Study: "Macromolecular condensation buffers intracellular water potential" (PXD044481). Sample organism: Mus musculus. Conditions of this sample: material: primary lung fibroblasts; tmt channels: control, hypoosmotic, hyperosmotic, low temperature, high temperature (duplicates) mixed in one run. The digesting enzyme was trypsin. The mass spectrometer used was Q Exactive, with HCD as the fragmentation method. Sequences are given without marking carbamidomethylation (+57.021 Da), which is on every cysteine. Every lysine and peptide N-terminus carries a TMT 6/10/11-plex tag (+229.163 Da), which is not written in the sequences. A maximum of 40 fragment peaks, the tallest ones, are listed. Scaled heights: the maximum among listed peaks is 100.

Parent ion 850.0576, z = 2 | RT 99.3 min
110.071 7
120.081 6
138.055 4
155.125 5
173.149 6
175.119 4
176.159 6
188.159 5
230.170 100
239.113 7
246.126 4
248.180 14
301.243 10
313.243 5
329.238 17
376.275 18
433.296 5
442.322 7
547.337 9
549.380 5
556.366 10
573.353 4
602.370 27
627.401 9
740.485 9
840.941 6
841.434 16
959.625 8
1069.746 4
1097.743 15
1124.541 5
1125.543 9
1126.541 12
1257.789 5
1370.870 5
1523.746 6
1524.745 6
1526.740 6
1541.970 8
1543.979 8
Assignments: 230.17 (intact tag) | 301.24 (a1) | 329.24 (b1) | 376.28 (y1) | 442.32 (b2) | 549.38 (b6 2+) | 556.37 (b3) | 602.37 (y3) | 627.40 (b4) | 740.49 (b5) | 959.63 (y4) | 1069.75 (a6) | 1097.74 (b6) | 1257.79 (y7) | 1370.87 (y8)
Candidate sequences:
1) VLNALKPEK | 0.99
Mods: only the fixed ones | Formula: C70[13C]12H142N15[15N]3O19 | Calculated monoisotopic mass: 1698.1012 Da | Mass error: -0.3 ppm | Share of listed intensity explained: 59% | Bonds covered: 7 of 8 | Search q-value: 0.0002 | From protein: Monofunctional C1-tetrahydrofolate synthase, mitochondrial (Mthfd1l, Q3V3R1) | Organism: Mus musculus | Order not fixed by the main ion series: P7-E8